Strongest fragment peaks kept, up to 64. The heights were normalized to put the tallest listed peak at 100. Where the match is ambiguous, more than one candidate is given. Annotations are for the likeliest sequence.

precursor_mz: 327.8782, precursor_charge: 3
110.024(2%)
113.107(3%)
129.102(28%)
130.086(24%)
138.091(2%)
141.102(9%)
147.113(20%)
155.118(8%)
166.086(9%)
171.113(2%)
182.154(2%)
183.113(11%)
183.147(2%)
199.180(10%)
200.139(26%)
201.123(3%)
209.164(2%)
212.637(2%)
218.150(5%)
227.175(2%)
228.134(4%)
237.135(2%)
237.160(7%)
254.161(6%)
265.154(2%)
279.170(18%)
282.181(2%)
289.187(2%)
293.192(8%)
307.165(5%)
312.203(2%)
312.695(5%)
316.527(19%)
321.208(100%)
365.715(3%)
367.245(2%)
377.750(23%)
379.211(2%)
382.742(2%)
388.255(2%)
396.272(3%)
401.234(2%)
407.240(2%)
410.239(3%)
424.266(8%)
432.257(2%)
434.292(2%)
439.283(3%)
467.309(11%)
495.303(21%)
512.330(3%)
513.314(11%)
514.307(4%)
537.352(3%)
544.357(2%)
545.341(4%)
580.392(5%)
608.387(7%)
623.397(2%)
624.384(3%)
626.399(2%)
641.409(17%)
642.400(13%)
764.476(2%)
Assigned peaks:
147.113 → y1 +K
218.150 → y2 +A
289.187 → y3 +A
388.255 → y4 +V
544.357 → y5 +R
641.409 → y6 +P
321.208 → y6^2
377.750 → y7^2 +L
434.292 → y8^2 +L
228.134 → b2 +NL
764.476 → b7
382.742 → b7^2
129.102 → y1-H2O
130.086 → y1-NH3
201.123 → y2-NH3
624.384 → y6-NH3
312.695 → y6-NH3^2
200.139 → a2
171.113 → internal-VA
199.180 → internal-LL-CO
227.175 → internal-LL
254.161 → internal-PR
367.245 → internal-LPR
424.266 → internal-PRVA
495.303 → internal-PRVAA
Ranked matches:
1. NLLPRVAAK | near certain, 99%
Modifications: none
Error: -0.3 ppm
Cleavages seen: 8 of 8
Precursor neutral mass: 980.613 Da
Stretches of unproven order: none

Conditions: Source species: Homo sapiens. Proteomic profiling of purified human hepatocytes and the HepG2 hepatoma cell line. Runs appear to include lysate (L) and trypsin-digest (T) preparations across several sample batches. Sample conditions: method: Q Exactive, LC-MS/MS. Digestion protease: trypsin. Spectra were acquired by HCD fragmentation.